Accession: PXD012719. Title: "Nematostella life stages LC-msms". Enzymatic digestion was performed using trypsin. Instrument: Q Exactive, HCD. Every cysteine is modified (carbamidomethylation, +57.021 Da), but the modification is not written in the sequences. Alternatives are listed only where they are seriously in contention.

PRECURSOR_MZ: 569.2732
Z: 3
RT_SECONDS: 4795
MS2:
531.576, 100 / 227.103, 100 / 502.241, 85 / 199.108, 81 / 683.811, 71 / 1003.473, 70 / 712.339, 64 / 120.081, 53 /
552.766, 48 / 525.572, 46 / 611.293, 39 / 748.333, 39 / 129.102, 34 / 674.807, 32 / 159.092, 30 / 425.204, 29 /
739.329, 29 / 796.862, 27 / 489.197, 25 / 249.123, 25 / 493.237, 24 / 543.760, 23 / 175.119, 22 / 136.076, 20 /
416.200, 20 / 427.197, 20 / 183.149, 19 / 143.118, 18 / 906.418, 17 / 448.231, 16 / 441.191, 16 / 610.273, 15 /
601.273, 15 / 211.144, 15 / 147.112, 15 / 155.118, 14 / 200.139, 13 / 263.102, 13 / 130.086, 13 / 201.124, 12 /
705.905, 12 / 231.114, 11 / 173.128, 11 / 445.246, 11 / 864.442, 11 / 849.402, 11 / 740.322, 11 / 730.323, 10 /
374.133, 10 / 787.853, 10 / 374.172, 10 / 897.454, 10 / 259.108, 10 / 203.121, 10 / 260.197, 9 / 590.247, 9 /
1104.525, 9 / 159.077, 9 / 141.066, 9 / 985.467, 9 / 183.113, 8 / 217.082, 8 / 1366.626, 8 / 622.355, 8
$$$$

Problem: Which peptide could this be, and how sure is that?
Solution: IPEFDTPGHTYSWR
Reliability: 0.99

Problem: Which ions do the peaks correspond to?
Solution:
- y1, 175.119
- y3, 448.231
- y4, 611.293
- y5, 712.339
- y6, 849.402
- y6^2+, 425.204
- y7, 906.418
- y8, 1003.473
- y8^2+, 502.241
- y9, 1104.525
- y9^2+, 552.766
- y10^2+, 610.273
- y11, 1366.626
- y11^2+, 683.811
- y12^2+, 748.333
- y13^2+, 796.862
- y13^3+, 531.576
- b2, 211.144
- y6-H2O^2+, 416.200
- y8-H2O, 985.467
- y8-H2O^2+, 493.237
- y9-H2O^2+, 543.760
- y10-H2O^2+, 601.273
- y11-H2O^2+, 674.807
- y12-H2O^2+, 739.329
- y13-H2O^2+, 787.853
- a2, 183.149
- int(TP), 199.108
- int(DT), 217.082
- int(PE), 227.103
- int(FD), 263.102
- int(PEF), 374.172
- int(PEFD), 489.197
- int(PEFDT), 590.247
- Imm-F, 120.081
- Imm-Y, 136.076
- Imm-W, 159.092